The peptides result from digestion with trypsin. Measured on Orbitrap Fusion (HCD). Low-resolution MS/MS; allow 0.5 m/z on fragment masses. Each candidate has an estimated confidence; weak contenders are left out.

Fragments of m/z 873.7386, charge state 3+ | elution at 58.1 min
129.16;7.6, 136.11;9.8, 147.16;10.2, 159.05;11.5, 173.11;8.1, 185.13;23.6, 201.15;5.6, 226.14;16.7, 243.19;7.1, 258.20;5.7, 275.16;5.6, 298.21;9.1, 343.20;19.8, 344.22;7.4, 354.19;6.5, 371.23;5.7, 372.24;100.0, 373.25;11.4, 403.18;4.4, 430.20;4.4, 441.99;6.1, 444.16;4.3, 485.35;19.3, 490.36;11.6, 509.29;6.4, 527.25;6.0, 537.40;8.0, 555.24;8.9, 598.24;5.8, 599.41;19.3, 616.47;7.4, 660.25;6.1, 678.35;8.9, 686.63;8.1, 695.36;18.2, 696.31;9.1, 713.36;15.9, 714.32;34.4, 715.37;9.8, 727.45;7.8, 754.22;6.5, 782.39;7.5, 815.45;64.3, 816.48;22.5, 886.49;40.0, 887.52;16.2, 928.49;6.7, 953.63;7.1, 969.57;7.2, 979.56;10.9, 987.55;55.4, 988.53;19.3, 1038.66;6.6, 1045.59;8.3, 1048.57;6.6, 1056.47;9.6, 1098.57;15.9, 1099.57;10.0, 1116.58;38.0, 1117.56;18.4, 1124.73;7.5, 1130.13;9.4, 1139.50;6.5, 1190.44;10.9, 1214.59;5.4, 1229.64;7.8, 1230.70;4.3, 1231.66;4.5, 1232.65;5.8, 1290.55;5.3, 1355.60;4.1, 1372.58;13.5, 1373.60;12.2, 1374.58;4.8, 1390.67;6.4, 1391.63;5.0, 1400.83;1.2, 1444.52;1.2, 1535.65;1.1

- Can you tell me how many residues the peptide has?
  The peptide has 25 residues.

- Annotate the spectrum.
    129.16 y1-H2O
  147.16 y1
  243.19 y4²⁺
  258.20 y2-NH3
  275.16 y2
  343.20 b4
  354.19 y3-H2O
  372.24 y3
  373.25 y3 isotope
  485.35 y4
  509.29 b6-H2O
  527.25 b6
  599.41 y5
  678.35 y13-H2O²⁺
  695.36 b7-H2O
  696.31 b7-H2O isotope
  713.36 b7
  714.32 y6
  715.37 y6 isotope
  815.45 y7
  816.48 y7 isotope
  886.49 y8
  887.52 y8 isotope
  928.49 b9
  953.63 b19²⁺
  969.57 y9-H2O
  987.55 y9
  988.53 y9 isotope
  1056.47 b10
  1098.57 y10-H2O
  1116.58 y10
  1117.56 y10 isotope
  1124.73 b22²⁺
  1130.13 y21-H2O²⁺
  1139.50 y21²⁺
  1229.64 y11
  1230.70 y11 isotope
  1372.58 b14-H2O
  1373.60 b14-H2O isotope
  1390.67 b14
  1391.63 b14 isotope

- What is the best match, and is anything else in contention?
  GTPSPSWSQQCSGSLETATDNLPQK [99%]

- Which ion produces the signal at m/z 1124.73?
  m/z: 1124.73 | Ion: b22²⁺ | Description: the first 22 residues (GTPSPSWSQQCSGSLETATDNL), charge 2+